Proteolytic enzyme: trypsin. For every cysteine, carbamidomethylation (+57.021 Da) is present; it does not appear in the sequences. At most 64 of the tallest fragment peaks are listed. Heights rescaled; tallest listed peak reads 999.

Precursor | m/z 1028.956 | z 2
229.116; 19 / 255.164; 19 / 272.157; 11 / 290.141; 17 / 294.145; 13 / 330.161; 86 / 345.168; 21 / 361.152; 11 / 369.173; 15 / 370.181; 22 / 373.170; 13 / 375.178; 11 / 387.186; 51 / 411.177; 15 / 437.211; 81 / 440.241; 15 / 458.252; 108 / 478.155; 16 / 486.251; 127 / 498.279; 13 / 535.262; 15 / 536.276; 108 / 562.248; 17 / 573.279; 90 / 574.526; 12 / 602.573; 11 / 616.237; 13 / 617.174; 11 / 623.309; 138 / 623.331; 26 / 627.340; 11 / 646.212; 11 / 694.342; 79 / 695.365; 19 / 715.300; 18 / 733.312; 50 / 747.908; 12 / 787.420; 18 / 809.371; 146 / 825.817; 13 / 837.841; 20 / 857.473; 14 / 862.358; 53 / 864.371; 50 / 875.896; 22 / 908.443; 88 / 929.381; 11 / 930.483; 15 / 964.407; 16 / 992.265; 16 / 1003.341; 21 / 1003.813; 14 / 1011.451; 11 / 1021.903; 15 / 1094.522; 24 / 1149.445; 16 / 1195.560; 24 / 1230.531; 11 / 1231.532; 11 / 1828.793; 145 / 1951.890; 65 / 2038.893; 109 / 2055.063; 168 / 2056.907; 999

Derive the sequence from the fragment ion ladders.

The neutral mass of the precursor (m/z 1028.956, 2+) is 2055.897 Da.

y series from the C-terminal end, starting value H2O + H+ (19.018):
y2 290.141: +271.123 = a gap, perhaps D + R
y3 437.211: +147.070 = F
y4 536.276: +99.065 = V
y5 623.309: +87.033 = S
y6 694.342: +71.033 = A
y7 809.371: +115.029 = D
y8 908.443: +99.072 = V
y ion 1094.522: +186.079 = a gap, perhaps W, or A + D, or E + G
y ion 1195.560: +101.038 = T
y ion 1828.793: +633.233 = residues left unassigned
Remaining mass between the last y ion and MH+: 228.11 = a gap, perhaps D + L/I, or E + V, or M + P

b-ion ladder, read starting at the N-terminus, from a single proton (1.007):
b2 229.116: +228.109 = a gap, perhaps D + L/I, or E + V, or M + P
b3 330.161: +101.045 = T
b4 387.186: +57.025 = G
b5 486.251: +99.065 = V
b6 573.279: +87.028 = S
b7 733.312: +160.033 = C(+57.02)
b8 862.358: +129.046 = E

Putting the steps together: [228.109 Da]TGVSCET[186.079 Da]VDASVF[271.123 Da]. This is not a full sequence.

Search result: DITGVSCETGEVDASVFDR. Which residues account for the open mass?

Gap 228.109 -> DI (228.111)
Gap 186.079 -> GE (186.064)
Gap 271.123 -> DR (271.128)
Whole peptide: calculated 2055.906 Da, measured 2055.897.

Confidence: almost certain
Ions assigned:
b2: 229.116
internal-ITG: 272.157
y2: 290.141
b3: 330.161
b4-H2O: 369.173
internal-VDAS: 373.170
b4: 387.186
y3: 437.211
internal-SCET: 478.155
b5: 486.251
y4: 536.276
b6: 573.279
y5: 623.309
y6: 694.342
b7-H2O: 715.300
b7: 733.312
y7: 809.371
b8: 862.358
y16++: 864.371
y8: 908.443
y10: 1094.522
b11: 1149.445
y11: 1195.560
b12-H2O: 1230.531
b12-H2O iso1: 1231.532
y17: 1828.793